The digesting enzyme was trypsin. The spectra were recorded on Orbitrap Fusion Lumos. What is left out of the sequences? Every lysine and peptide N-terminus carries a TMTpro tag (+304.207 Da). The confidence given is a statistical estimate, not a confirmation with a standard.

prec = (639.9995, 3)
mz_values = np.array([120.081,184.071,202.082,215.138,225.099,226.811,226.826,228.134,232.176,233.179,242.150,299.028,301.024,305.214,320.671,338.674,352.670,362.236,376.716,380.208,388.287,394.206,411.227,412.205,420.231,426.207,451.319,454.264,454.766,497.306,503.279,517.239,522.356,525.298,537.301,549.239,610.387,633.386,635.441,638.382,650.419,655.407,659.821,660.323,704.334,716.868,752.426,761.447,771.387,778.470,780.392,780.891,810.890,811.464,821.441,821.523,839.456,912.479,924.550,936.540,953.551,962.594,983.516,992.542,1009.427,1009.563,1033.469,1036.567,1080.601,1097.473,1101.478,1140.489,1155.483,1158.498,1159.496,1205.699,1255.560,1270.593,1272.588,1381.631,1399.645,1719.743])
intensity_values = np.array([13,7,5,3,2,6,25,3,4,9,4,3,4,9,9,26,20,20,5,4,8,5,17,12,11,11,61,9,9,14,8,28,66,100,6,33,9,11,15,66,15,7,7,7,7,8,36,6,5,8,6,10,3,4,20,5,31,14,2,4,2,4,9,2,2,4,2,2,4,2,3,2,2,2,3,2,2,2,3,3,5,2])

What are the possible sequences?
- M[Oxidation]DHFMDWLAK [0.99]

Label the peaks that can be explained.
| m/z | ion |
|---|---|
| 120.08 | imm(F) |
| 305.21 | tag ion |
| 352.67 | b3++ |
| 426.21 | b4++ |
| 451.32 | y1 |
| 503.28 | b2-CH4SO |
| 522.36 | y2 |
| 525.30 | y6-H2O++ |
| 549.24 | b6++ |
| 635.44 | y3 |
| 704.33 | b3 |
| 821.52 | y4 |
| 936.54 | y5 |
| 1033.47 | b6-CH4SO |
| 1097.47 | b6 |

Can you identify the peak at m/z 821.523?
Peak m/z 821.523 -> y4: the last 4 residues (WLAK), charge 1+.

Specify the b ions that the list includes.
b3, b4 and b6.

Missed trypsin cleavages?
It has none.

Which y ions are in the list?
y1, y2, y3, y4 and y5.